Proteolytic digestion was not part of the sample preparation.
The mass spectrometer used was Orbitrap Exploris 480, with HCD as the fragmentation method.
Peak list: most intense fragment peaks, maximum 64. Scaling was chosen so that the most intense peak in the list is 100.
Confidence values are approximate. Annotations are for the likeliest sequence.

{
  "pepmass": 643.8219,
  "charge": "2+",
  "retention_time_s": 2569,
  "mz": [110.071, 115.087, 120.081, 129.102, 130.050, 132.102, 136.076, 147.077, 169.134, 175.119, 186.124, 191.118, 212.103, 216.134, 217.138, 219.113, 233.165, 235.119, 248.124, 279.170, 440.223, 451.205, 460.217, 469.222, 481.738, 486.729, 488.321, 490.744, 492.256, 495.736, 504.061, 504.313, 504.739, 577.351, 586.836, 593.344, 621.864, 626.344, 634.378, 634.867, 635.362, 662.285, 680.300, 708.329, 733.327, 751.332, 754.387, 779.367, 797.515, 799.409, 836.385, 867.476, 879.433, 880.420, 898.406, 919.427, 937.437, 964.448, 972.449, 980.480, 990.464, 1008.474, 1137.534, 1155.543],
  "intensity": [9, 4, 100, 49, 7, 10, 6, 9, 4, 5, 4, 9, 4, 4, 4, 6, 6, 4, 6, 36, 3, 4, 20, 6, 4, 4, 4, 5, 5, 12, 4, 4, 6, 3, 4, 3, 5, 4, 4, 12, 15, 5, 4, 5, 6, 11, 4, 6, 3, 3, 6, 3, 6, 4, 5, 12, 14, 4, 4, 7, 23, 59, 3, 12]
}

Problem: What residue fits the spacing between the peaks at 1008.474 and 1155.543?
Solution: Gap: 147.069 | Match: phenylalanine (F) | Residue mass: 147.068

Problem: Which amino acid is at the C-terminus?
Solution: The residue is leucine or isoleucine (L/I).

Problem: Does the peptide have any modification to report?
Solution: Yes, it has acetylation on the N-terminus.

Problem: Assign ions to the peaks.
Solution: 132.10 -> y1, 279.17 -> y2, 130.05 -> b1, 492.26 -> b4, 708.33 -> b6, 779.37 -> b7, 836.39 -> b8, 937.44 -> b9, 469.22 -> b9(2+), 1008.47 -> b10, 504.74 -> b10(2+), 1155.54 -> b11, 919.43 -> b9-H2O, 460.22 -> b9-H2O(2+), 990.46 -> b10-H2O, 495.74 -> b10-H2O(2+), 1137.53 -> b11-H2O, 980.48 -> a10, 191.12 -> internal AF-CO, 219.11 -> internal AF, 235.12 -> internal PH, 110.07 -> imm. H, 120.08 -> imm. F

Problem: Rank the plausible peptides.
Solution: {"(+42.01)-SKPHSEAGTAFI": "secure"}

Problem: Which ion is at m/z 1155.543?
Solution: The ion observed at m/z 1155.543 is b11. It represents the first 11 residues (SKPHSEAGTAF), charge 1+.

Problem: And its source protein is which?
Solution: Pyruvate kinase PKM (PKM, P14618, Homo sapiens), residues 2 to 13.

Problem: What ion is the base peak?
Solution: mz=120.081; ion=imm. F; description=the immonium ion of phenylalanine

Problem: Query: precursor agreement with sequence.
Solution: The theoretical m/z is 643.8224, which gives an error of -0.8 ppm.